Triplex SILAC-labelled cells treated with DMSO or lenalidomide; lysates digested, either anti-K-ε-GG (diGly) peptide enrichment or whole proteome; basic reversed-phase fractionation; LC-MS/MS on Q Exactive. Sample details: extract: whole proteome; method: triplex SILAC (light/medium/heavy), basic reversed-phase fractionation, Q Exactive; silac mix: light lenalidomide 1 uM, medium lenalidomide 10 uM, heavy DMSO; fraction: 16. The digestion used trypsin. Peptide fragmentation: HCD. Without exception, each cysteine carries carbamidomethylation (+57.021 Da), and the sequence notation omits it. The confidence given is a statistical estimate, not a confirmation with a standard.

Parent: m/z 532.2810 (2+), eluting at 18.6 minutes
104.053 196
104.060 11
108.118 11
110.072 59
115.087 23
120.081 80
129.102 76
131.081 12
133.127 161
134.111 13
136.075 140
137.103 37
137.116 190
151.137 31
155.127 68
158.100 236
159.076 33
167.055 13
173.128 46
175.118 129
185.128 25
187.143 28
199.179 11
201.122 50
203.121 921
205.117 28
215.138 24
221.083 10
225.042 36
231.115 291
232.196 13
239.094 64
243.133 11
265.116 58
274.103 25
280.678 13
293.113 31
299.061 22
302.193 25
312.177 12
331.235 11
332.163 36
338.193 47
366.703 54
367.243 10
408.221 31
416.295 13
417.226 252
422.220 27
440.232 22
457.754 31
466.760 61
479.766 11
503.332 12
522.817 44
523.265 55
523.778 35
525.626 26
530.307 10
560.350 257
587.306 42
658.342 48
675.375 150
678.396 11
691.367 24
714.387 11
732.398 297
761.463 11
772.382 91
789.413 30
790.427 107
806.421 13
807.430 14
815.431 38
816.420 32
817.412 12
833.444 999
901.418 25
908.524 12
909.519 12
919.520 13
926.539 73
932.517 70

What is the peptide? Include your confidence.
MVTGN(deam)GSLKR (confidence 0.99)

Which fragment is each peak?
833.444: y8; 203.121: a2; 732.398: y7; 231.115: b2; 560.350: y5; 417.226: y8++; 104.053: immonium M; 675.375: y6; 175.118: y1; 932.517: y9; 466.760: y9++; 366.703: y7++; 201.122: int(VT); 338.193: y6++; 173.128: int(VT-CO); 815.431: y8-H2O; 332.163: b3; 159.076: int(TG); 816.420: y8-NH3; 408.221: y8-H2O++; 457.754: y9-H2O++; 274.103: int(TGN(deam)); 416.295: y3; 280.678: y5++; 503.332: y4; 131.081: int(TG-CO); 714.387: y7-H2O

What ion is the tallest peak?
The m/z 833.444 peak is y8, meaning the last 8 residues (TGNGSLKR), charge 1+.